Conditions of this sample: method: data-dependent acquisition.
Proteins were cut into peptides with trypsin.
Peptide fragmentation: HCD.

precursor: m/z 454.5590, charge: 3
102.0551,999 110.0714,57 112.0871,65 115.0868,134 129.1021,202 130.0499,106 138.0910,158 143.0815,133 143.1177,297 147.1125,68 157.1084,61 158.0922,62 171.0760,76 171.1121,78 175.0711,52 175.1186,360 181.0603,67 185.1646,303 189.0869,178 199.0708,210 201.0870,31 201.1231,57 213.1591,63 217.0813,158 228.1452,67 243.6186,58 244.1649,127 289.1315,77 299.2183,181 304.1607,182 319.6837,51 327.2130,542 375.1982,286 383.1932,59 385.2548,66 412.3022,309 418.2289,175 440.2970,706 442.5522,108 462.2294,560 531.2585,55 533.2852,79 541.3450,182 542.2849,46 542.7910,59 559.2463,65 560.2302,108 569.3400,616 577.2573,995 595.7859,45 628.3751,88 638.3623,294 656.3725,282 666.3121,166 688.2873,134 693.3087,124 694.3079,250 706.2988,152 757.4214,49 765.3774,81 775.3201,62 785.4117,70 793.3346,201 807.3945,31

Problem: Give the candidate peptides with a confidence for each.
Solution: RAVIESEN[Deamidated]SAER (prob. 99%)

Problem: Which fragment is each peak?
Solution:
102.0551  immonium E
577.2573  y5+
440.2970  b4+
569.3400  b5+
462.2294  y4+
327.2130  b3+
175.1186  y1+
412.3022  a4+
185.1646  VI-CO internal
143.1177  AV-CO internal
638.3623  b6-H2O+
375.1982  y3+
656.3725  b6+
199.0708  ES-H2O internal
793.3346  y7+
304.1607  y2+
541.3450  a5+
299.2183  a3+
189.0869  ES-CO internal
217.0813  ES internal
706.2988  y6+
688.2873  y6-H2O+
560.2302  y5-NH3+
628.3751  a6+
171.1121  AV internal
289.1315  y5++
785.4117  b7+
228.1452  b2+
559.2463  y5-H2O+
112.0871  immonium R-NH3
213.1591  VI internal
158.0922  y1-NH3+
775.3201  y7-H2O+
157.1084  y1-H2O+
319.6837  b6-H2O++
757.4214  a7+
201.0870  AE internal

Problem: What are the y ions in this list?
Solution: y1, y2, y3, y4, y5, y6 and y7.